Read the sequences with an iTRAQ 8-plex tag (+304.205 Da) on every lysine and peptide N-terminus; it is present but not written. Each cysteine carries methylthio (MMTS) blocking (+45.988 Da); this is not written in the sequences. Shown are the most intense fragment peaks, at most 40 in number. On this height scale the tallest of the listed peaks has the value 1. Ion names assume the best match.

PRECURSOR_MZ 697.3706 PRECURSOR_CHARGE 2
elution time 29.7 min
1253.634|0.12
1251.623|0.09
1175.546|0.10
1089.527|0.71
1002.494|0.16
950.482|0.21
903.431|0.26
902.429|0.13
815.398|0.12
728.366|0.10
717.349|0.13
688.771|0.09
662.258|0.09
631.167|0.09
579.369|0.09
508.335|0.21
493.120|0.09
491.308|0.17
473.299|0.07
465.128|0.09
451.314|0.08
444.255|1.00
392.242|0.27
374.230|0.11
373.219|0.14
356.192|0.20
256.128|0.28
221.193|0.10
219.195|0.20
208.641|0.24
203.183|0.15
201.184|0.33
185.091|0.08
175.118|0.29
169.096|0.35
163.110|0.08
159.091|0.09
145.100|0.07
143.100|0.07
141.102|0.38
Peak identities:
y1	175.118
y3	373.219
y4	444.255
y7	717.349
y8	903.431
y9	1002.494
b1	392.242
b2	491.308
b6	950.482
y3-NH3	356.192
b2-H2O	473.299
imm(W)	159.091
Rank 1: SVWGTDAPTR
Posterior probability: 99%
Competing matches: n/a
PTMs: only the fixed ones; Calculated mass: 1392.7304 Da; Precursor mass error: -2.7 ppm; Explained intensity: 39%; Bonds covered: 6 of 9; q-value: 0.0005; Precursor neutral mass: 1392.727 Da

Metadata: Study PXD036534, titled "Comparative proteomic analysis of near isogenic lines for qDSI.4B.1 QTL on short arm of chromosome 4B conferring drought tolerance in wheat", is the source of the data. This one is from Triticum aestivum. Conditions of this sample: strain: near-isogenic line pair qDSI.4B.1-8; material: flag leaf; time: 7 days after anthesis; fraction: 8. The protease here was trypsin. Instrument for these spectra: Q Exactive HF.